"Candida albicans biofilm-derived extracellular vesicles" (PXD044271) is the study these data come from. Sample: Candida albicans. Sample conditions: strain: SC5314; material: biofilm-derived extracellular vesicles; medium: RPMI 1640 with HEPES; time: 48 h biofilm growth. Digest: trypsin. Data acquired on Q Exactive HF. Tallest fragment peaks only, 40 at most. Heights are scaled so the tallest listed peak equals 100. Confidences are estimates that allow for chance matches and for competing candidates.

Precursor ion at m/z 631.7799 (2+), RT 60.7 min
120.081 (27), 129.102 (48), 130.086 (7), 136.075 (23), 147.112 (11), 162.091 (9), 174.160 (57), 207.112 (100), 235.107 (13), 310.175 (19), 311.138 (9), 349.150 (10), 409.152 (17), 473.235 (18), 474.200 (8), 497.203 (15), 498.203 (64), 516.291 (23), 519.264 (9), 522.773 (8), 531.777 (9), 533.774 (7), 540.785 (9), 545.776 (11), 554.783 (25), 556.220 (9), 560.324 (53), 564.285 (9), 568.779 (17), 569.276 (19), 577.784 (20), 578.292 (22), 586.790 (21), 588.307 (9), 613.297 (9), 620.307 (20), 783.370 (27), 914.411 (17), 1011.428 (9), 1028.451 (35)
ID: SFNMYFYYK (99%)
Elemental formula: C63H79N11O15S | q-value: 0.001 | Taxon: Candida albicans | Observed mass: 1261.545 Da | Residues the ladder does not order: S1-F2
Assigned peaks: y1 (147.11) | y2 (310.18) | y3 (473.24) | y4 (620.31) | y5 (783.37) | y6 (914.41) | y7 (1028.45) | b2 (235.11) | b3 (349.15) | y1-H2O (129.10) | y1-NH3 (130.09) | y7-NH3 (1011.43) | a2 (207.11) | int. NMY (409.15) | int. YFY (474.20) | int. FNMY (556.22) | imm(F) (120.08) | imm(Y) (136.08)